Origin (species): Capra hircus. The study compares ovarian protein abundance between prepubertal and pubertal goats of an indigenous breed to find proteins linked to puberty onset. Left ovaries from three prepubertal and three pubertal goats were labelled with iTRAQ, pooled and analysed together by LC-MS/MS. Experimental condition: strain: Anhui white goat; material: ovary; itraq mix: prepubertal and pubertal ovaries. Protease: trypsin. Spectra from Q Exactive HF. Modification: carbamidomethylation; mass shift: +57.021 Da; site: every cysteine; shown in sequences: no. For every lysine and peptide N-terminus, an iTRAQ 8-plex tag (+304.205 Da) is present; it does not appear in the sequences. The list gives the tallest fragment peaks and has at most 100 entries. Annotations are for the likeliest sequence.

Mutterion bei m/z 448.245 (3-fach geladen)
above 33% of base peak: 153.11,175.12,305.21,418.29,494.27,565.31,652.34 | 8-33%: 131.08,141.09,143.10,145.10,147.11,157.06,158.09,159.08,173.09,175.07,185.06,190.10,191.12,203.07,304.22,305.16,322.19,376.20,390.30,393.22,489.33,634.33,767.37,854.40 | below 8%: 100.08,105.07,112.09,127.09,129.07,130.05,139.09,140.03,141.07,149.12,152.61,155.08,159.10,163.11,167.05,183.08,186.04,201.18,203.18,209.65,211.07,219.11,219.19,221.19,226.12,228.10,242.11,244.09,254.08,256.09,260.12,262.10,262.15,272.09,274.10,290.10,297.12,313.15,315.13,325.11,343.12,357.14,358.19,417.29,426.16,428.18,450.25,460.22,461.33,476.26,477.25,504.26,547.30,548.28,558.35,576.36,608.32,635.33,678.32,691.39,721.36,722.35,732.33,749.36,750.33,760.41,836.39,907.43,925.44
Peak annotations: 175.12 y1 +R; 322.19 y2 +F; 393.22 y3 +A; 494.27 y4 +T; 565.31 y5 +A; 652.34 y6 +S; 767.37 y7 +N[+0.9840]; 854.40 y8 +S; 925.44 y9 +A; 489.33 b2 +IA; 576.36 b3 +S; 691.39 b4 +N[+0.9840]; 158.09 y1-NH3; 305.16 y2-NH3; 376.20 y3-NH3; 476.26 y4-H2O; 477.25 y4-NH3; 547.30 y5-H2O; 634.33 y6-H2O; 749.36 y7-H2O; 836.39 y8-H2O; 907.43 y9-H2O; 760.41 b5-H2O; 131.08 internal AS-CO; 141.07 internal AS-H2O; 155.08 internal AT-H2O; 159.08 internal AS; 173.09 internal AT; 175.07 internal SN[+0.9840]-CO; 185.06 internal SN[+0.9840]-H2O; 191.12 internal AF-CO; 203.07 internal SN[+0.9840]; 219.11 internal AF; 242.11 internal SAT-H2O; 256.09 internal ASN[+0.9840]-H2O; 260.12 internal SAT; 272.09 internal SN[+0.9840]S-H2O; 274.10 internal ASN[+0.9840]; 290.10 internal SN[+0.9840]S; 112.09 immonium R-NH3
Assignment: IASN[+0.9840]SATAFR (0.99)
Elemental formula: C51[13C]7H95N16[15N]O19; Calculated monoisotopic mass: 1341.7195 Da; Explained intensity: 50%; Backbone bonds with an ion: 9 of 9; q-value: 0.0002; Neutral mass: 1341.713 Da